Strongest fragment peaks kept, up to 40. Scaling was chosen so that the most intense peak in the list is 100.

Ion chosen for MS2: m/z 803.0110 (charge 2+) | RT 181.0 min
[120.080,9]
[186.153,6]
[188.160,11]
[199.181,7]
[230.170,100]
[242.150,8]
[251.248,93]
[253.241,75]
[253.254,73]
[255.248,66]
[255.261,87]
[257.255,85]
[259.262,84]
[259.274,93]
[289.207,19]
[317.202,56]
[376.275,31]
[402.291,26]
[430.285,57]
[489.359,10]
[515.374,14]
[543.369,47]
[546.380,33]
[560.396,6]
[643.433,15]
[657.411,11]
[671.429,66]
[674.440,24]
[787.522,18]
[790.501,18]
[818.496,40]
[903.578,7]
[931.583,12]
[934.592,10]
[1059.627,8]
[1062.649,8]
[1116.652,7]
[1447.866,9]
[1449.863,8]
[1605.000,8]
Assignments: 376.28 (y1 +K[+229.1629]); 489.36 (y2 +I); 546.38 (y3 +G); 674.44 (y4 +Q); 787.52 (y5 +I); 934.59 (y6 +F); 1062.65 (y7 +Q); 317.20 (b1 +[+229.1629]-S); 430.29 (b2 +L); 543.37 (b3 +L); 671.43 (b4 +Q); 818.50 (b5 +F); 931.58 (b6 +I); 1116.65 (b8 +QG); 657.41 (y4-NH3); 289.21 (a1); 402.29 (a2); 515.37 (a3); 643.43 (a4); 790.50 (a5); 120.08 (imm. F); 230.17 (whole tag)
Candidate peptides:
- [+229.1629]-SLLQFIQGIK[+229.1629] (firm, 99%)
PTMs: a TMT 6/10/11-plex tag on the N-terminus and a TMT 6/10/11-plex tag on K10; Monoisotopic mass: 1604.0067 Da; Share of listed intensity explained: 46%; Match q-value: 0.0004; Neutral mass: 1604.007 Da; Residues whose order the peaks leave open: none

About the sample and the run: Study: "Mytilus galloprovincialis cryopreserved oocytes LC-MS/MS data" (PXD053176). The biological source of the sample is Mytilus galloprovincialis. Sample conditions: material: oocytes; multiplexed conditions: seawater control, DMSO 1.5 M, ethylene glycol 1.5 M, each cryoprotectant with flash freezing or monitored slow freezing; fraction: 8. Proteins were subjected to digestion with trypsin. Instrument = LTQ Orbitrap Elite.